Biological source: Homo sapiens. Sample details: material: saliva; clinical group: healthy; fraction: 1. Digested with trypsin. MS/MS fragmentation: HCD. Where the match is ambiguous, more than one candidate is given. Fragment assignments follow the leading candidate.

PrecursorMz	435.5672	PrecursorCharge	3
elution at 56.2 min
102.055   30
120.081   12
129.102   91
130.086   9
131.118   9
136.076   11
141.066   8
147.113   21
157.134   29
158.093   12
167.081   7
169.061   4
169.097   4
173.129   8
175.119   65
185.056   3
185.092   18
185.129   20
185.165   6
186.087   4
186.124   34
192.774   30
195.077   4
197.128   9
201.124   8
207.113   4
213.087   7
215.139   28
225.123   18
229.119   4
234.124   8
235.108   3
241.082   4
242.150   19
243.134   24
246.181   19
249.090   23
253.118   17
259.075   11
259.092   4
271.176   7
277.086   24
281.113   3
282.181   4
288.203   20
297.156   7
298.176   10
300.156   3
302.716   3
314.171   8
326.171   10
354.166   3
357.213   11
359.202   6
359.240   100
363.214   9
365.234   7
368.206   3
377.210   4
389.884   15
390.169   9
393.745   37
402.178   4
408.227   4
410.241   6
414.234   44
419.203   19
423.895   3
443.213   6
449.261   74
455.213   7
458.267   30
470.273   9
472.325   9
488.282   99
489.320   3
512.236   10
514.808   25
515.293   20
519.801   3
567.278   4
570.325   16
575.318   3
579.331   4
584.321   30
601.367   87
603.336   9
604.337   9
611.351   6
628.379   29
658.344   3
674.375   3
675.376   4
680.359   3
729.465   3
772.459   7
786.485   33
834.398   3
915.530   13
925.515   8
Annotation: E immonium at 102.055, int AL-CO at 157.134, y1-NH3 at 158.093, y1 at 175.119, int AL at 185.129, int GK at 186.124, b2-CH4SO at 213.087, int EL-CO at 215.139, int EL-H2O at 225.123, int EL at 243.134, a2 at 249.090, b2-H2O at 259.075, y2-NH3 at 271.176, b2 at 277.086, y2 at 288.203, int LEG at 300.156, int LEA at 314.171, b3-CH4SO at 326.171, y3 at 359.240, y6++ at 365.234, b3 at 390.169, y7++ at 393.745, p-CH4SO+++ at 414.234, y8-H2O++ at 449.261, b4-CH4SO at 455.213, y8++ at 458.267, y4-H2O at 470.273, y4 at 488.282, b5-CH4SO at 512.236, y9++ at 514.808, y10-H2O++ at 570.325, y10++ at 579.331, y5 at 601.367, y6 at 729.465, y7 at 786.485, y8 at 915.530
Interpretation: M(+15.99)ELEGKLEALR (99%)
PTMs: oxidation on M1
Elemental formula: C55H97N15O19S
Intensity explained: 61%
Cleavages seen: 10 of 10
From protein: Keratin, type II cytoskeletal 78 (KRT78, Q8N1N4)
Protein positions: 230-240